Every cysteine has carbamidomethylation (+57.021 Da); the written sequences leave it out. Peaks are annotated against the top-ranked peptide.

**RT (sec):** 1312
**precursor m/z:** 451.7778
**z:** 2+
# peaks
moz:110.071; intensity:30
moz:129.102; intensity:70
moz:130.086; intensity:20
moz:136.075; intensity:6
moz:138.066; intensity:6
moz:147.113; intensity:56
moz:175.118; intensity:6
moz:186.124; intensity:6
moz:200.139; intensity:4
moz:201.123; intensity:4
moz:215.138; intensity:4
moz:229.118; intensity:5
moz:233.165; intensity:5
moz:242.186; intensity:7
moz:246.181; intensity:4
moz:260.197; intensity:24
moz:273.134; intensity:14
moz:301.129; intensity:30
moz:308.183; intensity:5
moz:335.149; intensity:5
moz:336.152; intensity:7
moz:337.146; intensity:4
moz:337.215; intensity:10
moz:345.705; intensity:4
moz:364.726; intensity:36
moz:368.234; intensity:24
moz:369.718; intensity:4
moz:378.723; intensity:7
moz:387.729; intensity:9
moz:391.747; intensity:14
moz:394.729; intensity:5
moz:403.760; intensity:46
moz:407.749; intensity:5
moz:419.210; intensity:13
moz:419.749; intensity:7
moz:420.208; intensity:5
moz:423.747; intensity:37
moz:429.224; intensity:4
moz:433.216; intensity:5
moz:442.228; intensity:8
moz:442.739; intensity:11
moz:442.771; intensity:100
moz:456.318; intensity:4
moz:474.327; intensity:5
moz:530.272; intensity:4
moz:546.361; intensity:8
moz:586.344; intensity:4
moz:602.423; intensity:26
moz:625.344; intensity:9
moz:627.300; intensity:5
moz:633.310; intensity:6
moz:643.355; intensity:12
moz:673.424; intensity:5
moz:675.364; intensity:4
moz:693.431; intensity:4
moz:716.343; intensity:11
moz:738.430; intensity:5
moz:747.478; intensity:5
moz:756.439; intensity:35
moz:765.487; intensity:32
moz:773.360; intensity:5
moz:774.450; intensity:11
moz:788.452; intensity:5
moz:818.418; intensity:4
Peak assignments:
147.113 → y1
260.197 → y2
474.327 → y4
602.423 → y5
765.487 → y6
301.129 → b2
429.224 → b3
530.272 → b4
643.355 → b5
756.439 → b6
378.723 → b6^2+
129.102 → y1-18
130.086 → y1-17
242.186 → y2-18
456.318 → y4-18
747.478 → y6-18
625.344 → b5-18
738.430 → b6-18
369.718 → b6-18^2+
273.134 → a2
442.771 → parent-18^2+
215.138 → internal TI
110.071 → imm(H)
136.075 → imm(Y)
Putative peptide: HYKTILK
Estimated probability: 0.99
Modifications: none | Theoretical neutral mass: 901.5385 Da | Mass error: +2.8 ppm | Share of listed intensity explained: 58% | Backbone bonds with an ion: 6 of 6 | Neutral mass: 901.541 Da | Stretches of unproven order: none

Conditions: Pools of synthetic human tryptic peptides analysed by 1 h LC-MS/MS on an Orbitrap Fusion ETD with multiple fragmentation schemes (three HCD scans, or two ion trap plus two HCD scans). Sample details: run type: standard. These are HCD spectra. Source: synthetic peptides.